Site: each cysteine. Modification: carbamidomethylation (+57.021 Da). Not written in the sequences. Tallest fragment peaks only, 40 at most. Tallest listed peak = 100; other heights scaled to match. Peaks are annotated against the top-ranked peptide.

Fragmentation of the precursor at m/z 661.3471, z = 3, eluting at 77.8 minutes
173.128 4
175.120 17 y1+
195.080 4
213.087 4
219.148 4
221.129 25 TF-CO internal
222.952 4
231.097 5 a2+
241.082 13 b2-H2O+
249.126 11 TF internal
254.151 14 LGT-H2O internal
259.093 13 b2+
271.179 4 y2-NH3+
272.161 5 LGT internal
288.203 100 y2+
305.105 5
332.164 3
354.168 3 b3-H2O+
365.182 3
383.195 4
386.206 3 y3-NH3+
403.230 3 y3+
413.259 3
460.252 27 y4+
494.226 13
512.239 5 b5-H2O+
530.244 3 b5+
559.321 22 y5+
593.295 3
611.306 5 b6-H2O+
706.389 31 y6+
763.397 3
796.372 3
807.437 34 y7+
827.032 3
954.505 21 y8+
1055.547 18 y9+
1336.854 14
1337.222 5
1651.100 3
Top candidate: EELGTVQGLTFTFVGDLR (99%)
Mods: none | Molecular formula: C89H140N22O29 | Theoretical neutral mass: 1981.0157 Da | Mass error: +1.9 ppm | Bonds covered: 11 of 17 | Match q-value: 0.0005 | Protein match: Pyrimidine-specific carbamoyl phosphate synthase-aspartate carbamoyl transferase (SMACR_00930, A0A8S8ZWV7) | Organism: Sordaria macrospora | Stretches of unproven order: L3-T5, V6-L9

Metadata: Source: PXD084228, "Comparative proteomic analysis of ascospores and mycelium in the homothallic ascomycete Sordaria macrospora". The specimen is from Sordaria macrospora. Conditions of this sample: genotype: wild type; medium: SWG medium. Proteolytic enzyme: trypsin. The fragmentation method was HCD, and the measurements were made on Q Exactive HF.